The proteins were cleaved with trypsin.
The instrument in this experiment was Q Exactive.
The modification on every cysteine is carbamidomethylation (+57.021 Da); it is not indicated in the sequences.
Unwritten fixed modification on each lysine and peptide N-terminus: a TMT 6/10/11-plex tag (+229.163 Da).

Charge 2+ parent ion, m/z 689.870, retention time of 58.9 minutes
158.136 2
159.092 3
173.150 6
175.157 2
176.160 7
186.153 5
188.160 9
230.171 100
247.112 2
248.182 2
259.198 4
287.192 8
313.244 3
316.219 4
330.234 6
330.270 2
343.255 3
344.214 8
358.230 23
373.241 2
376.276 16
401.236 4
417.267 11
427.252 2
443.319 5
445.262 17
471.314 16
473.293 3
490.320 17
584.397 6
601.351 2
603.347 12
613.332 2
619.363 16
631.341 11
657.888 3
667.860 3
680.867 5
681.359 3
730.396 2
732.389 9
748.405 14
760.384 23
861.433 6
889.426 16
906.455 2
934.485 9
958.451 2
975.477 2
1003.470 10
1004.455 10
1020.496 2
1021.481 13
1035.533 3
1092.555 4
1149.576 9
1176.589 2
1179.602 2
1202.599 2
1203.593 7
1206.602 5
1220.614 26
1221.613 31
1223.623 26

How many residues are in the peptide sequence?
Residue count: 8.

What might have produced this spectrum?
GGTWEENK
Estimated confidence: 0.99
Competing matches: none

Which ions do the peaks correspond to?
cleaved tag 230.171
b_5 760.384
b_3 445.262
y_2 490.320
y_1 376.276
y_3 619.363
b_6 889.426
y_4 748.405
a_4 603.347
a_3 417.267
b_4 631.341
b_7 1003.470
a_5 732.389
y_5 934.485
b_1 287.192
b_2 344.214
a_6 861.433
precursor-18^2 680.867
y_7 1092.555
a_2 316.219
a_1 259.198
y_6 1035.533
Imm-W 159.092
precursor-17^2 681.359
y_2-17 473.293
a_7 975.477
y_3-18 601.351
b_4-18 613.332
b_3-18 427.252
y_4-18 730.396

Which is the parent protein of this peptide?
Multifunctional tryptophan biosynthesis protein (TRP3, P00937), residues 202 to 209.

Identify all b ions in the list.
b1, b2, b3, b4, b5, b6 and b7.

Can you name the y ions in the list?
y1, y2, y3, y4, y5, y6 and y7.